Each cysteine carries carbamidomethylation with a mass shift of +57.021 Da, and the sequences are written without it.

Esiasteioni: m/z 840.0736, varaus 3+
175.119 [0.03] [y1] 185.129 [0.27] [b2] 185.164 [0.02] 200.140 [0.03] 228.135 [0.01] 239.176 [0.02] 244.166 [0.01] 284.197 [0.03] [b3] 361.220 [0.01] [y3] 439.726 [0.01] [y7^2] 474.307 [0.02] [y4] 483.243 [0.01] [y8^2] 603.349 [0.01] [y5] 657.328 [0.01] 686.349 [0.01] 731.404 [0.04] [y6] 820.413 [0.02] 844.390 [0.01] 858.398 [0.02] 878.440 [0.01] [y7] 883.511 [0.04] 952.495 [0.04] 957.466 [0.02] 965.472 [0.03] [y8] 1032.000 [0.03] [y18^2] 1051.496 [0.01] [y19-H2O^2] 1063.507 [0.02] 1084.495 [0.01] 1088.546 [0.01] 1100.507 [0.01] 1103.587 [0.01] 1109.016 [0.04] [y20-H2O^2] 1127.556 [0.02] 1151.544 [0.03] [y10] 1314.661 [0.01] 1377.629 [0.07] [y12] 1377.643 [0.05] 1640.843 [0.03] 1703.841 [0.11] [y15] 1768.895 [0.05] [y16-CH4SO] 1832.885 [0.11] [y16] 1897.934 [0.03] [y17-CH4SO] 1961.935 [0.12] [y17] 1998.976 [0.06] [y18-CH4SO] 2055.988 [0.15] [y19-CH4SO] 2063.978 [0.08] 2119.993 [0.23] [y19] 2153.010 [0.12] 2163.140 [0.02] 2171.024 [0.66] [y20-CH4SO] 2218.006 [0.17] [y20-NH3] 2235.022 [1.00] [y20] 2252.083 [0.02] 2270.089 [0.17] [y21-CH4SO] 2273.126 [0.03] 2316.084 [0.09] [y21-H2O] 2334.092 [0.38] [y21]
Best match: ALVN(deam)GTEEGRIPEGESM(ox)QELSVR [98%]
Modified residues: deamidation on N4 and oxidation on M17
Chemical formula: C103H172N30O41S
Monoisotopic mass: 2517.2017 Da
Backbone bonds with an ion: 16 of 22
From protein: Probable phosphoglycerate mutase GpmB (gpmB, A0A7H8U952)
Residues: 106-128
Observed mass: 2517.199 Da

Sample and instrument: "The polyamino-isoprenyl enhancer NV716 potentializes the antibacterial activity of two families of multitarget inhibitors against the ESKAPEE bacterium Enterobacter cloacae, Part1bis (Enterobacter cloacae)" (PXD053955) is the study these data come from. Sample origin: Enterobacter cloacae. Conditions of this sample: strain: ATCC 23355; material: cell lysate; extract: streptavidin enrichment of click-labelled proteins. The digesting enzyme was trypsin. These spectra were measured on Q Exactive Plus. Fragment peaks have been charge-reduced to 1+ wherever their charge could be determined.